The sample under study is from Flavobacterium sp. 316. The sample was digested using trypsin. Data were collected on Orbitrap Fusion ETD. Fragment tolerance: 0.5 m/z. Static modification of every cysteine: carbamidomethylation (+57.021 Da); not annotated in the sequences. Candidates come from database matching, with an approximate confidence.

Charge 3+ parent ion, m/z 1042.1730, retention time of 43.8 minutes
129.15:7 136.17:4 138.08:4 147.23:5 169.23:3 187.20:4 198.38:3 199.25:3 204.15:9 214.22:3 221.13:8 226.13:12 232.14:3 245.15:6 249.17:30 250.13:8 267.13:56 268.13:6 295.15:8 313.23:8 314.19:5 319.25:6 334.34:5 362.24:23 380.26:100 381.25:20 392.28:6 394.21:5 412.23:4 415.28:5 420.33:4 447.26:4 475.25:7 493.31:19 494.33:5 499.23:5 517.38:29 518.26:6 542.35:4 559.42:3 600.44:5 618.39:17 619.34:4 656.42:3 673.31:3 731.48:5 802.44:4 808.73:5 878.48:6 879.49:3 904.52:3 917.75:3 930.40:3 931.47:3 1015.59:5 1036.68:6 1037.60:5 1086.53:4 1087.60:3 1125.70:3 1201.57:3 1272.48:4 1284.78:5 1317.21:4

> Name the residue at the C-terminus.
K = lysine.

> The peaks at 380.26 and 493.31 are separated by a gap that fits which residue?
Spacing 113.05 -> leucine or isoleucine (L/I), residue mass 113.08.

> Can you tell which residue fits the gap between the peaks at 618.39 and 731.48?
For a gap of 113.09, the match is leucine or isoleucine (L/I), with residue mass 113.08.

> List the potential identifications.
1. EHIIPQSVFNEQSPM(+15.99)VADAHFITPTDGK (prob. 0.99)

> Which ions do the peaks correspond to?
129.15 (y1-H2O), 147.23 (y1), 187.20 (y2-NH3), 204.15 (y2), 249.17 (b2-H2O), 267.13 (b2), 319.25 (y3), 362.24 (b3-H2O), 380.26 (b3), 381.25 (b3 13C), 420.33 (y4), 493.31 (b4), 494.33 (b4 13C), 517.38 (y5), 518.26 (y5 13C), 600.44 (y6-H2O), 618.39 (y6), 619.34 (y6 13C), 731.48 (y7), 878.48 (y8), 879.49 (y8 13C), 904.52 (b8), 1015.59 (y9), 1086.53 (y10), 1087.60 (y10 13C), 1201.57 (y11)

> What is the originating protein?
Endonuclease I (NU08_0390, A0A444W582, Flavobacterium anhuiense), residues 110 to 137.

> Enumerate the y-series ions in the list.
y1, y2, y3, y4, y5, y6, y7, y8, y9, y10 and y11.